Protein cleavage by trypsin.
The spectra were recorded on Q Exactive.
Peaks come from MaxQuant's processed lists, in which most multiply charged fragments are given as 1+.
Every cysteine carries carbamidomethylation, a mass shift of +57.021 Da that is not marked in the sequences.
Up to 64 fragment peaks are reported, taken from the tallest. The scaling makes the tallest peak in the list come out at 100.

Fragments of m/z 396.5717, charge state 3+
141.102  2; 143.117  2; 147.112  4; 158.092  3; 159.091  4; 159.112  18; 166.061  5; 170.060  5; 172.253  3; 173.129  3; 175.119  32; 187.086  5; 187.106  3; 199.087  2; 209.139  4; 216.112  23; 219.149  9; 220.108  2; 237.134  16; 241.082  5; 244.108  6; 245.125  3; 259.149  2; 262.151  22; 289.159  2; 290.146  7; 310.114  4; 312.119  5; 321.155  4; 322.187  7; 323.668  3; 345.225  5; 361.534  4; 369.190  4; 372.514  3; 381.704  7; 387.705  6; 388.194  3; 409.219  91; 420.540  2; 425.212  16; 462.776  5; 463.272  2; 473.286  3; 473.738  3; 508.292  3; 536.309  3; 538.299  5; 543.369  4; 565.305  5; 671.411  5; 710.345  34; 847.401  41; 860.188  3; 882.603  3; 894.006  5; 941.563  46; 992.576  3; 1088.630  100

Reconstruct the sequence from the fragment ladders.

The precursor at m/z 396.5717 with charge 3+ has a neutral mass of 1186.693 Da.

The y series is read from the C-terminus and starts from water plus a proton (19.018):
y1 175.119: +156.101 = R
y3 345.225: +170.106 = maybe A + V, or G + L/I; order not shown
y4 473.286: +128.061 = Q
y6 671.411: +198.125 = tentatively V + V
y8 941.563: +270.152 = maybe N + R; order not shown
y9 1088.630: +147.067 = F
Between the last y ion and the whole peptide (MH+): 99.07 = V

Partial sequence: VF[gap 270.152][gap 198.125]Q[gap 170.106]R.

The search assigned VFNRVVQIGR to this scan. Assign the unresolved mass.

270.152 = NR (calculated 270.144)
198.125 = VV (calculated 198.137)
170.106 = IG (calculated 170.106)
Its calculated mass is 1186.693 Da, and the precursor gives 1186.693.

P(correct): 0.95
Explained peaks:
| m/z | ion |
|---|---|
| 158.092 | y1-17 |
| 175.119 | y1 |
| 219.149 | a2 |
| 259.149 | b4^2+ |
| 345.225 | y3 |
| 462.776 | y8-17^2+ |
| 473.286 | y4 |
| 536.309 | y9-17^2+ |
| 671.411 | y6 |
| 941.563 | y8 |
| 1088.630 | y9 |